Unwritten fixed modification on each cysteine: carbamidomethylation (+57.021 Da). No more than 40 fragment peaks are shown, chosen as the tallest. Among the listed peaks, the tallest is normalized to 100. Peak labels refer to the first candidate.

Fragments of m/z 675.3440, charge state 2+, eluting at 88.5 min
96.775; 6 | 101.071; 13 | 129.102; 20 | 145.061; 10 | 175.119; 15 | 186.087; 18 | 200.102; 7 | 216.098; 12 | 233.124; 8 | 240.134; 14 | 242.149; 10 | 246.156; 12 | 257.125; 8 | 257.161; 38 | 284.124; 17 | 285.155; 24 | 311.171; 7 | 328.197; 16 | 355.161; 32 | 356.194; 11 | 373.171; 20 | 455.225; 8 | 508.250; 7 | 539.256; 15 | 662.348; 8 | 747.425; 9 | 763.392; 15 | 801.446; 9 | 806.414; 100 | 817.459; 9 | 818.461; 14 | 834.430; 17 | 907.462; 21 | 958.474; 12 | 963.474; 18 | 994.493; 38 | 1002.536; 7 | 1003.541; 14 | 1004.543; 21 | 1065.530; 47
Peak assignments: 175.119 y1 +R, 539.256 y5, 806.414 y8 +PAV, 907.462 y9 +T, 994.493 y10 +S, 1065.530 y11 +A, 186.087 b3 +AGG, 285.155 b4 +V, 356.194 b5 +A, 101.071 a2, 257.161 a4, 328.197 a5, 145.061 int(GS)
Likeliest peptide: AGGVASTPAVGYGSR
Match confidence: 0.99
Not ruled out: none found
Monoisotopic mass: 1348.6735 Da | Explained intensity: 52% | Cleavages seen: 7 of 14

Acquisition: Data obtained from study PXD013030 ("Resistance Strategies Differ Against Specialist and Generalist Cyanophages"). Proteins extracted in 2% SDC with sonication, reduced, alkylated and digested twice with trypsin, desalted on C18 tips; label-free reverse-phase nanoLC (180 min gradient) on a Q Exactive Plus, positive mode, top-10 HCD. enzyme=trypsin. The spectra were recorded with HCD fragmentation.